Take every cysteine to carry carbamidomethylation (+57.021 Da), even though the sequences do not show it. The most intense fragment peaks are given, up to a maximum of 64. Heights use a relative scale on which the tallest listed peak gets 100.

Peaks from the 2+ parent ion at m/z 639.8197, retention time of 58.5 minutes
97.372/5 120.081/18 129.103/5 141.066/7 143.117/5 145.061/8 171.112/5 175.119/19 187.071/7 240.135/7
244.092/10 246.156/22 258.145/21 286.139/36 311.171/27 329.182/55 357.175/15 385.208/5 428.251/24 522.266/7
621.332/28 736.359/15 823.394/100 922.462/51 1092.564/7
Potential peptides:
  AN(deam)GLVSDVFEAR (very high)
Modified residues: deamidation on N2
Calculated mass: 1277.6252 Da
Mass error: -0.3 ppm
Matched intensity: 80%
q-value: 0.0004
Protein match: Amidophosphoribosyltransferase (purF, P0AG16)
Position in protein: 48-59
Taxon: Escherichia coli
Measured neutral mass: 1277.625 Da
Ion assignments:
120.081  imm. F
143.117  internal GL-28
171.112  internal GL
175.119  y1
187.071  b2
244.092  b3
246.156  y2
286.139  internal N(deam)GL
329.182  a4
357.175  b4
385.208  internal N(deam)GLV
522.266  y4
621.332  y5
736.359  y6
823.394  y7
922.462  y8
1092.564  y10

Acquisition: Sample from Escherichia coli. Sample details: run type: fraction series; material: cells; pool: peptides of all growth temperatures (37°C and 42°C); extract: high pH reversed-phase peptide fraction. Protein digestion was performed with trypsin. Instrument: Q Exactive.